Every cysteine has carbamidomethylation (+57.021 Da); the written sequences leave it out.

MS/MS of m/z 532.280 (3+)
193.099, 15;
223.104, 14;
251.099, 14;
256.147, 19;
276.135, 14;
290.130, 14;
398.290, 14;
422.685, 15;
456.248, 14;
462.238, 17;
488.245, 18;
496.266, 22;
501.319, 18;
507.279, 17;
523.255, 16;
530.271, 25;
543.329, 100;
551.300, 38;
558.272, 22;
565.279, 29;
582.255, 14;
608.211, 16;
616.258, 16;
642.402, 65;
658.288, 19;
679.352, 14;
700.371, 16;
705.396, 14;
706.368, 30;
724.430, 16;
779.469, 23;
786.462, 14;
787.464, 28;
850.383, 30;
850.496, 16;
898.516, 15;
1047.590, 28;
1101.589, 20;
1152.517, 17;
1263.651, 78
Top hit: LAFYSYAHVPWIK
Estimated probability: 90%
PTMs: none | Calculated monoisotopic mass: 1593.8344 Da | Bond coverage: 6 of 12 | Neutral mass: 1593.818 Da | Residues whose order the peaks leave open: L1-F3, Y4-S5, P10-K13
Ion assignments: 543.329 = y4 | 1263.651 = y10 | 642.402 = y5 | 779.469 = y6 | 507.279 = y8++ | 850.496 = y7

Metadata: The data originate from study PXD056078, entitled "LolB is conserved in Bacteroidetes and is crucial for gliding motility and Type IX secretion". Taxonomy: Flavobacterium johnsoniae. Peptides were produced with trypsin as the protease. These spectra were measured on timsTOF Pro.